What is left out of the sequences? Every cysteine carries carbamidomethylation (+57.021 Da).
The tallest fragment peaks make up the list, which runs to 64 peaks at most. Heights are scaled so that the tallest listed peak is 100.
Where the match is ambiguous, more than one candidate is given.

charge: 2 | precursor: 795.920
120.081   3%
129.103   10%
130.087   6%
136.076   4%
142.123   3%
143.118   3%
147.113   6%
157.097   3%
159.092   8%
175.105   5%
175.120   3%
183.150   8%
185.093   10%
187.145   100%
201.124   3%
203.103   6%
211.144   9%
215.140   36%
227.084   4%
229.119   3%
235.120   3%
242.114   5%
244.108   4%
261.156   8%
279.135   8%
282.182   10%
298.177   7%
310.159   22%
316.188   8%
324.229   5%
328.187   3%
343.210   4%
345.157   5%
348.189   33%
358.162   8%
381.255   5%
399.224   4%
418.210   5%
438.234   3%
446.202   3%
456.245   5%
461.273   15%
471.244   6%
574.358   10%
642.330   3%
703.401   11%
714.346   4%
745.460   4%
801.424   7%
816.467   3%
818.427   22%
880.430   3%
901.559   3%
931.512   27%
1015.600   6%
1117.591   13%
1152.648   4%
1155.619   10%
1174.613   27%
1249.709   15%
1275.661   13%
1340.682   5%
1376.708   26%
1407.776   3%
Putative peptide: TITTGWLDELISNK, 99%
Modifications: none
Molecular formula: C71H115N17O24
Calculated mass: 1589.8301 Da
Matched intensity: 71%
Protein match: Biotin carboxylase (SMACR_09567, A0A8S8ZG96)
Species: Sordaria macrospora
Cleavage: one end was not made by the enzyme
Fragment annotation:
y1-H2O 129.103
y1-NH3 130.087
y1 147.113
imm(W) 159.092
int TT-H2O 185.093
a2 187.145
int IS 201.124
int TT 203.103
b2 215.140
int LD 229.119
int GW 244.108
y2 261.156
b3-H2O 298.177
b3 316.188
int TGW 345.157
y3 348.189
int LDE 358.162
b4-H2O 399.224
int TTGW 446.202
b5-H2O 456.245
y4 461.273
int LDEL 471.244
y5 574.358
b6-H2O 642.330
y6 703.401
y7 818.427
y8 931.512
y9 1117.591
y10 1174.613
y11 1275.661
y12 1376.708

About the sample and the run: Species: Sordaria macrospora. The proteins underwent trypsin digestion. Instrument | Q Exactive HF. Processing: isotope clusters collapsed and converted to charge 1; other peaks left as measured.